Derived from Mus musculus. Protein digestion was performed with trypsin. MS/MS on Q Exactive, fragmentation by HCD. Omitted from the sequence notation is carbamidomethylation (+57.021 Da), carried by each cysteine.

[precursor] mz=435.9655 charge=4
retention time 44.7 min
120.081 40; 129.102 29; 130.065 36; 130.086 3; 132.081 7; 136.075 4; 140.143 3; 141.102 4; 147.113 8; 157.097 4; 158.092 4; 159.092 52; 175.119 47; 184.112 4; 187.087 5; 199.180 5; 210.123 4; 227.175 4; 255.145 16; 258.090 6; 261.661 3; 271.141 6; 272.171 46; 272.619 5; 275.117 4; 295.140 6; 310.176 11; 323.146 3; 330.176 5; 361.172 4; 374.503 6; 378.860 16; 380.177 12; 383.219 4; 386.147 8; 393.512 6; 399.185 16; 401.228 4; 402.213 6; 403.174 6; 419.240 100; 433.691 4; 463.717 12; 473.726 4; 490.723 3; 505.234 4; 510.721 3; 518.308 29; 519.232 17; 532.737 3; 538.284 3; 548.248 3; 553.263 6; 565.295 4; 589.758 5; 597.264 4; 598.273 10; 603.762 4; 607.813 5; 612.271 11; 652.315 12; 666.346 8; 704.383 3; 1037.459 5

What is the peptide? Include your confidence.
SK(gg)QGHPCQWVFPR - very high, 99%

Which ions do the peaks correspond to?
175.119 y1
272.171 y2
419.240 y3
210.123 y3++
518.308 y4
704.383 y5
330.176 b2
652.315 b5
1037.459 b8
519.232 b8++
612.271 b9++
158.092 y1-NH3
255.145 y2-NH3
401.228 y3-H2O
402.213 y3-NH3
510.721 b8-NH3++
603.762 b9-NH3++
258.090 internal PC
323.146 internal QGH
386.147 internal PCQ
120.081 Imm-F
159.092 Imm-W

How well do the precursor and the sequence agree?
Taking 435.9651 as the calculated m/z, the error equals +0.8 ppm.

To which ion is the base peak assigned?
The ion y3 accounts for m/z 419.240: the last 3 residues (FPR), charge 1+.

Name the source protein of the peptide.
E3 ubiquitin-protein ligase RNF213 (Rnf213, E9Q555), residues 4245 to 4257.